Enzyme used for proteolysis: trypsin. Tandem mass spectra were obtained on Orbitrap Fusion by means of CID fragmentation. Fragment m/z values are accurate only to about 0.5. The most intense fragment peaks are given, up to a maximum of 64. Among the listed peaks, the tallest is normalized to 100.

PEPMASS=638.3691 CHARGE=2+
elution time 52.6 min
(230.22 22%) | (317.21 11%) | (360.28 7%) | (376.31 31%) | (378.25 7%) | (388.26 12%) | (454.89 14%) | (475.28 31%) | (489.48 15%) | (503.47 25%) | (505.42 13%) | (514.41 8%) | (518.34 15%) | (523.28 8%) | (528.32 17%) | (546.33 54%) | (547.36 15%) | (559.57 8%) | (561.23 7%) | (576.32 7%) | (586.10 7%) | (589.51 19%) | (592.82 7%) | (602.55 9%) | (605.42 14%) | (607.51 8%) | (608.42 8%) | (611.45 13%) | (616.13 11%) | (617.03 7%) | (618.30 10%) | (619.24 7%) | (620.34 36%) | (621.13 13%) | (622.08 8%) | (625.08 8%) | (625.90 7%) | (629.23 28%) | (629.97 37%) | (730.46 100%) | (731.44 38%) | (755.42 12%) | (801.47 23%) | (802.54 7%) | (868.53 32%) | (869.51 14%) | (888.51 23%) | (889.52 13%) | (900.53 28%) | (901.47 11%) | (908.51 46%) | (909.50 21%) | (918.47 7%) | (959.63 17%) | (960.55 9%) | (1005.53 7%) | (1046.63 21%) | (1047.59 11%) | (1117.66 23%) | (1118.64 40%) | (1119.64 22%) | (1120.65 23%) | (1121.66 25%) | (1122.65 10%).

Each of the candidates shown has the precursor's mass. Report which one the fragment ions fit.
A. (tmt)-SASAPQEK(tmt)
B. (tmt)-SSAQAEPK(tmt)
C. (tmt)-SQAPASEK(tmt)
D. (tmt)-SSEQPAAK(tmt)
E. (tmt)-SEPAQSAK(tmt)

(tmt)-SASAPQEK(tmt), candidate A. b and y ions that find a matching peak: 11 for A, 7 for B, 6 for C, 5 for D and 4 for E.

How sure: 0.99
Ions assigned: 376.31 (y1), 505.42 (y2), 730.46 (y4), 801.47 (y5), 888.51 (y6), 959.63 (y7), 317.21 (b1), 388.26 (b2), 475.28 (b3), 546.33 (b4), 900.53 (b7), 528.32 (b4-H2O), 360.28 (a2), 518.34 (a4), 547.36 (b4 isotope), 731.44 (y4 isotope), 802.54 (y5 isotope), 889.52 (y6 isotope), 901.47 (b7 isotope), 960.55 (y7 isotope)